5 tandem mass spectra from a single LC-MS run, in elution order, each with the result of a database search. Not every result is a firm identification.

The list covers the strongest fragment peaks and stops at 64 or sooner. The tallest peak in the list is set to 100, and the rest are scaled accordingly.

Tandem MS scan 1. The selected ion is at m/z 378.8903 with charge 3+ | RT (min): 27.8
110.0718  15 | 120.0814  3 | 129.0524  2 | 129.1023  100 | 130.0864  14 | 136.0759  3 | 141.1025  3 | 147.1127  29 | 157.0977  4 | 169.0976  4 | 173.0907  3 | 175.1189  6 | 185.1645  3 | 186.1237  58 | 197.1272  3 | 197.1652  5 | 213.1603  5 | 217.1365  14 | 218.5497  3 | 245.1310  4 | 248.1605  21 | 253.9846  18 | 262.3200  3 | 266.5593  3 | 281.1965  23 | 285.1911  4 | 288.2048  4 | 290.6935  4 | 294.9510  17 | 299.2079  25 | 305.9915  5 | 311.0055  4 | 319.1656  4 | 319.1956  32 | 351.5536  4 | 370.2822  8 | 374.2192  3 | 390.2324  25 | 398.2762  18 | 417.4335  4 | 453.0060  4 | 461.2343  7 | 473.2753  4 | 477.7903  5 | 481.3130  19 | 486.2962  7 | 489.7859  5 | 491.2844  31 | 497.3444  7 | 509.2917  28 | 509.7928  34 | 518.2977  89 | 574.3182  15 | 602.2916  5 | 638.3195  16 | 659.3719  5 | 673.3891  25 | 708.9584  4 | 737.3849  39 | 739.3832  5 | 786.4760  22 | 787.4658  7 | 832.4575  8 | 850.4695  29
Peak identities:
147.1127 y1 +K
248.1605 y2 +T
319.1956 y3 +A
390.2324 y4 +A
491.2844 y5 +T
638.3195 y6 +M[Oxidation]
737.3849 y7 +V
850.4695 y8 +I
489.7859 y9^2+ +K
518.2977 y10^2+ +G
157.0977 b2 +VG
285.1911 b3 +K
398.2762 b4 +I
497.3444 b5 +V
130.0864 y1-NH3
473.2753 y5-H2O
574.3182 y6-CH4SO
673.3891 y7-CH4SO
786.4760 y8-CH4SO
832.4575 y8-H2O
486.2962 y10-CH4SO^2+
509.2917 y10-H2O^2+
129.1023 a2
370.2822 a4
173.0907 int TA
185.1645 int IV-CO
186.1237 int GK
213.1603 int IV
299.2079 int GKI
509.7928 y10-H2O^2+ isotope
Top hit: VGKIVM[Oxidation]TAATK (very strong)

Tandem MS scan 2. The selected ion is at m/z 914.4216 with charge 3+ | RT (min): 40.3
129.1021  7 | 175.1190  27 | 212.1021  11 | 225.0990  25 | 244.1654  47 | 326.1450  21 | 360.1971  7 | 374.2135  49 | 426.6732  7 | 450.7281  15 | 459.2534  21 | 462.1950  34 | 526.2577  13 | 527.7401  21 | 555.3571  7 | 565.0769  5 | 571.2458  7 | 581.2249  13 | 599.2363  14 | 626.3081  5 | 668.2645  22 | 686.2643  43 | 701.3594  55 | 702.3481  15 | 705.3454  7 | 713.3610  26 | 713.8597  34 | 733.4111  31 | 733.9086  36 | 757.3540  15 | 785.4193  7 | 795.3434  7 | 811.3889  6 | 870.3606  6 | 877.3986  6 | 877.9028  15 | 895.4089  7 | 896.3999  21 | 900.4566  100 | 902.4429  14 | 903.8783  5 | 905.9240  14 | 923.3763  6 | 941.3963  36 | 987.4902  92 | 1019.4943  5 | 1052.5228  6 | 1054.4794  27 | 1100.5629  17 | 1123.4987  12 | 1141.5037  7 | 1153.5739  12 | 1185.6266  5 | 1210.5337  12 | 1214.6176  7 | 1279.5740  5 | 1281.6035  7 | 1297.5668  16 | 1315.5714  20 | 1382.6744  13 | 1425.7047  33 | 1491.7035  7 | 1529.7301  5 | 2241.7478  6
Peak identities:
244.1654 y2 +PK
459.2534 y4 +SQ
702.3481 y6 +GW
900.4566 y8 +PT
450.7281 y8^2+
987.4902 y9 +S
1100.5629 y10 +L
1214.6176 y11 +N
713.8597 y13^2+ +PN[Deamidated]
757.3540 y14^2+ +S
225.0990 b2 +SH
599.2363 b6
686.2643 b7 +S
870.3606 b9 +PS
941.3963 b10 +A
1054.4794 b11 +L
527.7401 b11^2+
1141.5037 b12 +S
1315.5714 b14 +SS
877.9028 b18^2+
129.1021 y1-H2O
705.3454 y13-NH3^2+
1019.4943 y20-H2O^2+
581.2249 b6-H2O
668.2645 b7-H2O
426.6732 b9-H2O^2+
923.3763 b10-H2O
462.1950 b10-H2O^2+
1123.4987 b12-H2O
1210.5337 b13-H2O
1297.5668 b14-H2O
571.2458 a6
Top hit: SHSESASPSALSSSPN[Deamidated]NLSPTGWSQPK (weak); SHSESASPSALSSSPNNLSPTGWSQPK as its M+1 isotope (weak)

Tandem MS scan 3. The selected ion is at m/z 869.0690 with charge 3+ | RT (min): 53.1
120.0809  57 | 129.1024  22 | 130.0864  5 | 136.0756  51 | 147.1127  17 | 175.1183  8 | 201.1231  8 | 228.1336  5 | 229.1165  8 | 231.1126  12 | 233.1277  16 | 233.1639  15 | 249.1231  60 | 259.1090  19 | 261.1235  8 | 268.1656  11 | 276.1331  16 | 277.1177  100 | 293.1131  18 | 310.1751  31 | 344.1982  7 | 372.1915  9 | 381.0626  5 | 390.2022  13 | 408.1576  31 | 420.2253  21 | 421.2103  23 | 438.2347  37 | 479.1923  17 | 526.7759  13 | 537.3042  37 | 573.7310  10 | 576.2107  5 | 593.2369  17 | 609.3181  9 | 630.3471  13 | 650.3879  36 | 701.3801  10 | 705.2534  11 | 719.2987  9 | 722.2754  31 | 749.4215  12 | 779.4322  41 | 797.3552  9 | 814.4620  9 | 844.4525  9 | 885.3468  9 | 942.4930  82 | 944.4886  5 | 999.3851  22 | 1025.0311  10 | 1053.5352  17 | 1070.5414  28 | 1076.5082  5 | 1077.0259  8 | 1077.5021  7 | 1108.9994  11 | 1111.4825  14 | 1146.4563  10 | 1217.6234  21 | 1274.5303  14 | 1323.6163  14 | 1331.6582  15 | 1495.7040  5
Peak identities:
147.1127 y1 +K
310.1751 y2 +Y
438.2347 y3 +Q
537.3042 y4 +V
650.3879 y5 +L
779.4322 y6 +E
942.4930 y7 +Y
1070.5414 y8 +Q
1217.6234 y9 +F
609.3181 y9^2+
1331.6582 y10 +N
277.1177 b2 +EF
390.2022 b3 +I
797.3552 b6 +PYM[Oxidation]
1111.4825 b9 +ANE
1274.5303 b10 +Y
129.1024 y1-H2O
130.0864 y1-NH3
420.2253 y3-H2O
421.2103 y3-NH3
1053.5352 y8-NH3
526.7759 y8-H2O^2+
259.1090 b2-H2O
372.1915 b3-H2O
249.1231 a2
228.1336 int VQ
233.1277 int PY-CO
261.1235 int PY
276.1331 int FQ
293.1131 int EY
408.1576 int PYM[Oxidation]
479.1923 int PYM[Oxidation]A
593.2369 int PYM[Oxidation]AN
120.0809 imm F
136.0756 imm Y
Top hit: EFIPYM[Oxidation]ANEYNFQYELVQYK (very strong)

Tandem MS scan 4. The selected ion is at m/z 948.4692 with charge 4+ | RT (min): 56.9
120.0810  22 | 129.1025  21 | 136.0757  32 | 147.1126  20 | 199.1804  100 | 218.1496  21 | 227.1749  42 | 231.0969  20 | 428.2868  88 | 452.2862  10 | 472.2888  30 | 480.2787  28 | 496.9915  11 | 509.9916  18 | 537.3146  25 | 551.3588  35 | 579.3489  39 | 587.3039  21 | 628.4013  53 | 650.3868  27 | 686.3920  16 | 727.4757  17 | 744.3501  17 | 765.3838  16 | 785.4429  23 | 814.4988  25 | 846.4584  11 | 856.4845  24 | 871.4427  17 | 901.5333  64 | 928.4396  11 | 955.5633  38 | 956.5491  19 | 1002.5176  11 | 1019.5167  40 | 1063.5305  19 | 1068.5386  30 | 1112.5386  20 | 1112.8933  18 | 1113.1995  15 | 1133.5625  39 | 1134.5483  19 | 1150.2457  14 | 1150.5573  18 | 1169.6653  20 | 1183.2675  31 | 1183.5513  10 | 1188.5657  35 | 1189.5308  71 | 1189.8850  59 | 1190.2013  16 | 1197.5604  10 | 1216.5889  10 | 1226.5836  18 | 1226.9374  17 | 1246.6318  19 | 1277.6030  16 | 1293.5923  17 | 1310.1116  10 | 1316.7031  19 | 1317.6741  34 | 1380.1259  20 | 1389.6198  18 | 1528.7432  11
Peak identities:
147.1126 y1 +K
218.1496 y2 +A
428.2868 y4 +PL
628.4013 y6 +SL
727.4757 y7 +V
814.4988 y8 +S
901.5333 y9 +S
871.4427 y17^2+
1068.5386 y29^3+
1188.5657 y32^3+ +DNM
227.1749 b2 +LL
129.1025 y1-H2O
199.1804 a2
120.0810 imm F
Top hit: LLDNMAEFFRPTEQDLQHGNSMNSLSSVSLPLAK as its M+1 isotope (weak); LLDN[Deamidated]MAEFFRPTEQDLQHGNSMNSLSSVSLPLAK (very weak); LLDNMAEFFRPTEQ[Deamidated]DLQHGNSMNSLSSVSLPLAK (very weak); LLDNMAEFFRPTEQDLQ[Deamidated]HGNSMNSLSSVSLPLAK (very weak)

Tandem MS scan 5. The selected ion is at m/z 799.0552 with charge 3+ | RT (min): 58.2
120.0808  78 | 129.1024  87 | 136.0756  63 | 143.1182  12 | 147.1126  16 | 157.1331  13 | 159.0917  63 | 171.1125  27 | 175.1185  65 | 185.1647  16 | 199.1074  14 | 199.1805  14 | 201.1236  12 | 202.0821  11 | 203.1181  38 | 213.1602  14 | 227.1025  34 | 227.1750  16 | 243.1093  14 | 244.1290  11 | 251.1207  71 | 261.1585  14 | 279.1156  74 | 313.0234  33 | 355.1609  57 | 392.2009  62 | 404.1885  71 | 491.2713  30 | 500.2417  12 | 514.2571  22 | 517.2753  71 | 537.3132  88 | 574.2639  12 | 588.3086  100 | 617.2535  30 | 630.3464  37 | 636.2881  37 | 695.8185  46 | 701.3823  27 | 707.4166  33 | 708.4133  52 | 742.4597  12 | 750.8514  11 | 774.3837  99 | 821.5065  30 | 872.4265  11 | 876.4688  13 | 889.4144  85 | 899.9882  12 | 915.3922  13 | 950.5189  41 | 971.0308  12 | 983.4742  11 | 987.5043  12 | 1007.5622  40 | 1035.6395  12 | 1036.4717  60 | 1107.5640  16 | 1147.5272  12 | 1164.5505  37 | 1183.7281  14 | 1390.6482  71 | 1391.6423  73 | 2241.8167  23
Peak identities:
175.1185 y1 +R
404.1885 y3 +ND
517.2753 y4 +I
588.3086 y5 +A
774.3837 y6 +W
889.4144 y7 +D
1036.4717 y8 +F
1164.5505 y9 +Q
1390.6482 y11 +PE
695.8185 y11^2+
279.1156 b2 +FM
392.2009 b3 +L
491.2713 b4 +V
876.4688 b8
500.2417 y4-NH3
1147.5272 y9-NH3
574.2639 y9-NH3^2+
750.8514 y12-H2O^2+
987.5043 b9-NH3
251.1207 a2
185.1647 int LV-CO
199.1074 int PE-CO
202.0821 int SN
213.1602 int LV
227.1025 int PE
243.1093 int NQ
355.1609 int QPE
617.2535 int PEQFD
120.0808 imm F
159.0917 imm W
1391.6423 y11 isotope
Top hit: FMLVLASNQPEQFDWAINDR as its M+1 isotope (moderate); FMLVLASNQ[Deamidated]PEQFDWAINDR (very weak)

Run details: The sample originates from Homo sapiens. For digestion, trypsin was used. Note that fragmentation was by HCD.